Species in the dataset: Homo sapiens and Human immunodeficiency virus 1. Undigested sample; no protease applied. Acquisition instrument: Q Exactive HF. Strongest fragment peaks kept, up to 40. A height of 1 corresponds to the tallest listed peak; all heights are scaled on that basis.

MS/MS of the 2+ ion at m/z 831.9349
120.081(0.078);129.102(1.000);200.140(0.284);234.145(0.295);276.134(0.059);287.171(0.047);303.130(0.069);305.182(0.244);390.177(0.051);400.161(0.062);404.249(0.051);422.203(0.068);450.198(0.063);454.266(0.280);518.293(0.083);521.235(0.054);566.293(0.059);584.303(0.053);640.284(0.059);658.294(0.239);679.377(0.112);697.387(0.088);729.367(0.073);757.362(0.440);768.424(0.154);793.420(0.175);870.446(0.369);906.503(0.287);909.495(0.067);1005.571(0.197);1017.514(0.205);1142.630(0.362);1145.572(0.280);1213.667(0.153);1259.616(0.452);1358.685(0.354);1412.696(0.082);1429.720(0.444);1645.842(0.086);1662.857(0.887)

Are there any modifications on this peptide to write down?
No modifications to list.

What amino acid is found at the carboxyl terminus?
S, that is, serine.

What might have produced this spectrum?
TSNFAHVIFQNVAKS (99%)

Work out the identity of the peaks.
1662.857 = p | 1259.616 = b11 | 1429.720 = b13 | 757.362 = b7 | 870.446 = b8 | 1142.630 = y10 | 1358.685 = b12 | 234.145 = y2 | 906.503 = y8 | 200.140 = internal AK | 1145.572 = b10 | 305.182 = y3 | 658.294 = b6 | 1017.514 = b9 | 1005.571 = y9 | 793.420 = y7 | 1213.667 = y11 | 518.293 = y5 | 1412.696 = b13-NH3 | 120.081 = F immonium | 729.367 = a7 | 303.130 = b3 | 422.203 = a4 | 450.198 = b4 | 640.284 = b6-H2O | 276.134 = internal FQ | 521.235 = b5 | 404.249 = y4 | 390.177 = internal FQN | 287.171 = y3-H2O

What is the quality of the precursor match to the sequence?
Error in ppm: +1.6 (calculated m/z 831.9336).

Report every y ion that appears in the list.
y2, y3, y4, y5, y7, y8, y9, y10 and y11.